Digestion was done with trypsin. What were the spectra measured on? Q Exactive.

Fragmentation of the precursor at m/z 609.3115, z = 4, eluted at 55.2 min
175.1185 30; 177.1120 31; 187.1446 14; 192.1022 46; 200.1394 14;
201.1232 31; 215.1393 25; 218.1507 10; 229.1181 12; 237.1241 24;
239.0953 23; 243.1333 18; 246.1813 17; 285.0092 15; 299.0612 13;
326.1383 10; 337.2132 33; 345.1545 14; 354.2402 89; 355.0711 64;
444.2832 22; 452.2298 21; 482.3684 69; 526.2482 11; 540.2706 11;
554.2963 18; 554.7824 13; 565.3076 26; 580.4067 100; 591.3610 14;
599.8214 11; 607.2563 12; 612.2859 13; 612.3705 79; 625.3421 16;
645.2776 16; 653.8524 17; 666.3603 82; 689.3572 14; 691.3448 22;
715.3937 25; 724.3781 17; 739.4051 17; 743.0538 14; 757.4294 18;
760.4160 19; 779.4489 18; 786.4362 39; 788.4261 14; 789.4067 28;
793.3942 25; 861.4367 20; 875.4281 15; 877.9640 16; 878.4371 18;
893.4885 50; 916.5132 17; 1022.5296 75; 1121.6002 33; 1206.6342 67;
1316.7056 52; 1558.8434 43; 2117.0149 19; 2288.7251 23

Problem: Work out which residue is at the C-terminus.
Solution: Arginine, R.

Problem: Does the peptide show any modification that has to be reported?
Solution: The answer is no.

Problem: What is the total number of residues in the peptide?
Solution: Peptide length = 20 residues.

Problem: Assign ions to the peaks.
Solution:
y5+	666.3603
y8+	1022.5296
y7+	893.4885
y9+	1121.6002
y1+	175.1185
y4+	565.3076
a2+	237.1241
y3+	452.2298
y6+	779.4489
y14++	877.9640
y10++	625.3421

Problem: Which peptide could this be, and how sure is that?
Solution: YTTSNLKDDFKVENLTINYR (99%)